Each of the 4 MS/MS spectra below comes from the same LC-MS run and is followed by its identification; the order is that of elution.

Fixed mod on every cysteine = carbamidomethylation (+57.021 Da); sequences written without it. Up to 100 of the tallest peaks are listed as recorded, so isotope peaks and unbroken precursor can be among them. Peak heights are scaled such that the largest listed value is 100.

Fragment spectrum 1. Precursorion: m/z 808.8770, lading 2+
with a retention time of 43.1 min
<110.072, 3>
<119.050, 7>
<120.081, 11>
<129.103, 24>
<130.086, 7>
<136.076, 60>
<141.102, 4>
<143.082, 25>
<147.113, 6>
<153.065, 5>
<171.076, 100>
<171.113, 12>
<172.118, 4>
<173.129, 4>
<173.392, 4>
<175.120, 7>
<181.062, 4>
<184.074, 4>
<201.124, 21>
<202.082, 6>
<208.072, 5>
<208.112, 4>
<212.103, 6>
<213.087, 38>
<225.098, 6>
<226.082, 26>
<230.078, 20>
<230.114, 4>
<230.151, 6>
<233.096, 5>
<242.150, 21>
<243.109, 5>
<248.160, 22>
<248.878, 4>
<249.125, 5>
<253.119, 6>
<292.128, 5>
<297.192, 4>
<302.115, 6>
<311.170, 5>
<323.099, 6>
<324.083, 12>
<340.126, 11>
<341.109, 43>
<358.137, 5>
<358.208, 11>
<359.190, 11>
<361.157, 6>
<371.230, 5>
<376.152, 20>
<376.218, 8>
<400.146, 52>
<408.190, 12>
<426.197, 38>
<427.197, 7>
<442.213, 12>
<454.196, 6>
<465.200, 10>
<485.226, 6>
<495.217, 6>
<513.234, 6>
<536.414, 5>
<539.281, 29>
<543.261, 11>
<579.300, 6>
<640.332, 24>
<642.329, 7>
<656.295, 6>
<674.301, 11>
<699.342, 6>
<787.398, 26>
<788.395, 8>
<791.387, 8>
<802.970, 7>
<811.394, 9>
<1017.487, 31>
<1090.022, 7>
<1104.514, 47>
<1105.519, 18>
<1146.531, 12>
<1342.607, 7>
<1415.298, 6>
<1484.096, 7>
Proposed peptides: {"[Acetyl]-QNDISTEFTYQTK": "99%"}
Peak annotations: immonium F 120.081; y1-H2O+ 129.103; y1-NH3+ 130.086; immonium Y 136.076; a1+ 143.082; y1+ 147.113; b1+ 171.076; internal IS-CO 173.129; internal IS 201.124; internal ND-CO 202.082; internal QT-H2O 212.103; internal ND 230.078; internal QT 230.114; y2-H2O+ 230.151; y2+ 248.160; internal FT 249.125; internal YQ 292.128; y3-H2O+ 358.208; y3-NH3+ 359.190; y3+ 376.218; b3+ 400.146; internal STEF 465.200; b4-H2O+ 495.217; b4+ 513.234; y4+ 539.281; y5+ 640.332; y6+ 787.398; y6+ iso1 788.395; y8+ 1017.487; y9+ 1104.514; y9+ iso1 1105.519

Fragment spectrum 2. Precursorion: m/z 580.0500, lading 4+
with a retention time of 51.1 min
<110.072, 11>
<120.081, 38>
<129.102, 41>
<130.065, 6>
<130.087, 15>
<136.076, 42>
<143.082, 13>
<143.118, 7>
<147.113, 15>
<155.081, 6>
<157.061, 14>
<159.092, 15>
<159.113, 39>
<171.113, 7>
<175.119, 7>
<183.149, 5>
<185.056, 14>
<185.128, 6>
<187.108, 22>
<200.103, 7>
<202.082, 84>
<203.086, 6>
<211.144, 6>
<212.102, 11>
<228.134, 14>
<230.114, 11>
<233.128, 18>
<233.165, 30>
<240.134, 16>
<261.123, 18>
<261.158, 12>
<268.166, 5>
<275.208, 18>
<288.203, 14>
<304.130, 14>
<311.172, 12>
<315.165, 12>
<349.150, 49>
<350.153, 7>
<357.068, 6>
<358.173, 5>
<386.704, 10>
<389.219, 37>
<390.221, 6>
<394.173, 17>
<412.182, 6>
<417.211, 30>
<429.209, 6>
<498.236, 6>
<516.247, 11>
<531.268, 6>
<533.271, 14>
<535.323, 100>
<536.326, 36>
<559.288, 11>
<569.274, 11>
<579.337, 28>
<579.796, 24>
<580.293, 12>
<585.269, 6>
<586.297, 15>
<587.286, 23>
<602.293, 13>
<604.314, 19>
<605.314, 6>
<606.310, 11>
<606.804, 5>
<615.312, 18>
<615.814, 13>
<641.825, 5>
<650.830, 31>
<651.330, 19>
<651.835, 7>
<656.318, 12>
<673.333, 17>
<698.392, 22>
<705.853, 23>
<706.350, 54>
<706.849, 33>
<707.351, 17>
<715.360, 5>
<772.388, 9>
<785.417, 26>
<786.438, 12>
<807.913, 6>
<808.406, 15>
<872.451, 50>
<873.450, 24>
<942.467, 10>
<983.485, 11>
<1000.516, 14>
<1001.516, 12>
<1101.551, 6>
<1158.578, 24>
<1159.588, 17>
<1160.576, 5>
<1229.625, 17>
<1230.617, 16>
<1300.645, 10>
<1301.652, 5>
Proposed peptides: {"SNFIAAVSVQAAGTQSSYPYKK": "99%"}
Peak annotations: immonium F 120.081; y1-H2O+ 129.102; y1-NH3+ 130.087; immonium Y 136.076; internal AA 143.082; internal AV-CO 143.118; y1+ 147.113; internal VS-CO 159.113; internal AV 171.113; b2-NH3+ 185.056; internal IA 185.128; internal VS 187.108; internal QA 200.103; b2+ 202.082; b2+ iso1 203.086; internal TQ-H2O 212.102; internal VQ 228.134; internal TQ 230.114; internal YP-CO 233.128; internal FI-CO 233.165; internal YP 261.123; internal FI 261.158; y4++ 268.166; y2+ 275.208; internal SVQ 315.165; b3+ 349.150; b3+ iso1 350.153; internal AGTQ 358.173; internal PYK 389.219; internal PYK iso1 390.221; b5-NH3+ 516.247; b5+ 533.271; y4+ 535.323; y4+ iso1 536.326; b6-H2O+ 586.297; b6-NH3+ 587.286; b6+ 604.314; b6+ iso1 605.314; y11-H2O++ 606.310; y11-NH3++ 606.804; y11++ 615.312; y11++ iso1 615.814; y12-H2O++ 641.825; y12++ 650.830; y12++ iso1 651.330; y12++ iso2 651.835; y5+ 698.392; y13-H2O++ 705.853; y13-NH3++ 706.350; y13-NH3++ iso1 706.849; y13-NH3++ iso2 707.351; y6+ 785.417; y15++ 807.913; y7+ 872.451; y7+ iso1 873.450; y8-NH3+ 983.485; y8+ 1000.516; y8+ iso1 1001.516; y9+ 1101.551; y10+ 1158.578; y10+ iso1 1159.588; y11+ 1229.625; y12+ 1300.645; y12+ iso1 1301.652

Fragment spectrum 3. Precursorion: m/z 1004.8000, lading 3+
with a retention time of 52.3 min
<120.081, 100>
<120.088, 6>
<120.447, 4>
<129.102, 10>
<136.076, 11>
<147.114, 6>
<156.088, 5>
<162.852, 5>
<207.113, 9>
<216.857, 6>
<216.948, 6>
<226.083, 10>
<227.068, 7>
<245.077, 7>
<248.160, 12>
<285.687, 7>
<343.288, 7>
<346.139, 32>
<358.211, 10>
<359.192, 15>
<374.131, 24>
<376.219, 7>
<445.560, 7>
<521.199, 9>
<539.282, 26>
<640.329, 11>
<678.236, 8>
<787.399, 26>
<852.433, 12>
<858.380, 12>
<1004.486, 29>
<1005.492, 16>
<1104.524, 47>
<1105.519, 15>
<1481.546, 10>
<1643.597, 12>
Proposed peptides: {"[Acetyl]-DSFGNDYIENLKQNDISTEFTYQTK": "90%"}
Peak annotations: immonium F 120.081; y1-H2O+ 129.102; immonium Y 136.076; y1+ 147.114; b2-H2O+ 227.068; b2+ 245.077; y2+ 248.160; y3-H2O+ 358.211; y3-NH3+ 359.192; b3-H2O+ 374.131; y3+ 376.219; y4+ 539.282; y5+ 640.329; b6+ 678.236; y6+ 787.399; y9+ 1104.524; y9+ iso1 1105.519

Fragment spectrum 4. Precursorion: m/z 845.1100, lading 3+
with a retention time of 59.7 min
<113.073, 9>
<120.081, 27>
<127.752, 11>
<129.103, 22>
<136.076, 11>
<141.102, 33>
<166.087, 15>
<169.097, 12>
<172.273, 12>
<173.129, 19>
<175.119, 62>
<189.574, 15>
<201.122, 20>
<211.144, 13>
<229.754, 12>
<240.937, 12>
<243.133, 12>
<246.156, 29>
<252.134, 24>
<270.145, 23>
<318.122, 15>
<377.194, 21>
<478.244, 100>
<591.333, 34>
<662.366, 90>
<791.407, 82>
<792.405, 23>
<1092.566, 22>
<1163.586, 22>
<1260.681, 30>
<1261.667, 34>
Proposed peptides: {"AKVMVCQLEITPATSLEALTMAR": "90%"}
Peak annotations: b3-H2O++ 141.102; internal PA 169.097; internal SL-CO 173.129; y1+ 175.119; internal SL 201.122; internal LE 243.133; y2+ 246.156; internal TPA-H2O 252.134; internal TPA 270.145; y3+ 377.194; y4+ 478.244; y5+ 591.333; y6+ 662.366; y7+ 791.407; y7+ iso1 792.405; y10+ 1092.566; y11+ 1163.586; y12+ 1260.681

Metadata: The biological material was derived from Homo sapiens. Cleavage enzyme: trypsin. Precursors were fragmented using HCD.